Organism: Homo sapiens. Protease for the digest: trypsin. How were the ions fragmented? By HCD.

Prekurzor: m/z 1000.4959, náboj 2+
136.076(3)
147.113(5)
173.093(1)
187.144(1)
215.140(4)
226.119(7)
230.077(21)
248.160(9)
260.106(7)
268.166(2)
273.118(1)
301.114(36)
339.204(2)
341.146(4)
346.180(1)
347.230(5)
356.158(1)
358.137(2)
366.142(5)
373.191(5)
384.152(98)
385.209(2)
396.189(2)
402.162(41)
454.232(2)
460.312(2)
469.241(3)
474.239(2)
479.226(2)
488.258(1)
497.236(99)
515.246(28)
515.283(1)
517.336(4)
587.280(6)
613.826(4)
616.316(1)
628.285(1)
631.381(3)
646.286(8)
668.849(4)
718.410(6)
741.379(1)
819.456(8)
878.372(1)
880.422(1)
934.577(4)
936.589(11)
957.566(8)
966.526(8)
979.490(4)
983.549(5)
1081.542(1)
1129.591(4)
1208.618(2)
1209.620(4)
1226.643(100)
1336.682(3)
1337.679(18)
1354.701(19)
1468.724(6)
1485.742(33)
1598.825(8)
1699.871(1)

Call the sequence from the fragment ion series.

The precursor is at m/z 1000.4959, its charge is 2+, and its neutral mass is 1998.977 Da.

y series, C-terminal end first, starting from the mass of water plus a proton (19.018):
y1 147.113: +128.095 = K
y2 248.160: +101.047 = T
y3 347.230: +99.070 = V
y4 460.312: +113.082 = L/I
y5 517.336: +57.024 = G
y6 631.381: +114.045 = N
y7 718.410: +87.029 = S
y8 819.456: +101.046 = T
y9 966.526: +147.070 = F
y10 1129.591: +163.065 = Y
y11 1226.643: +97.052 = P
y12 1354.701: +128.058 = Q
y13 1485.742: +131.041 = M
y14 1598.825: +113.083 = L/I
y15 1699.871: +101.046 = T
From the last y ion to the whole peptide (MH+): 300.11 = possibly H + Y, or N + W

b series, N-terminal residue first, counted from a proton (1.007):
b2 230.077: +229.070 = possibly D + N
b3 301.114: +71.037 = A
b4 402.162: +101.048 = T
b5 515.246: +113.084 = L/I
b6 646.286: +131.040 = M

Result: <229.070>ATLMQPYFTSNGLVTK, incomplete where a mass is shown. Any L could be I.

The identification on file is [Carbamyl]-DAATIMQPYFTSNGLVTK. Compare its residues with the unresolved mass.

[Carbamyl]-DA accounts for the 229.070 gap (calc. 229.070).
The whole peptide comes to 1998.972 Da, against 1998.977 measured.

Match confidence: 0.99
Fragment matches:
immonium Y: 136.076
y1: 147.113
internal AT: 173.093
internal TI-CO: 187.144
internal TI: 215.140
internal QP: 226.119
b2: 230.077
y2: 248.160
internal MQ: 260.106
a3: 273.118
b3: 301.114
internal TIM: 346.180
y3: 347.230
internal IMQ: 373.191
b4-H2O: 384.152
b4: 402.162
y4: 460.312
internal TIMQ: 474.239
b5-H2O: 497.236
b5: 515.246
y5: 517.336
y11^2: 613.826
y6: 631.381
b6: 646.286
y12-H2O^2: 668.849
y7: 718.410
y8: 819.456
y9: 966.526
y10: 1129.591
y11-NH3: 1209.620
y11: 1226.643
y12-H2O: 1336.682
y12-NH3: 1337.679
y12: 1354.701
y13-NH3: 1468.724
y13: 1485.742
y14: 1598.825
y15: 1699.871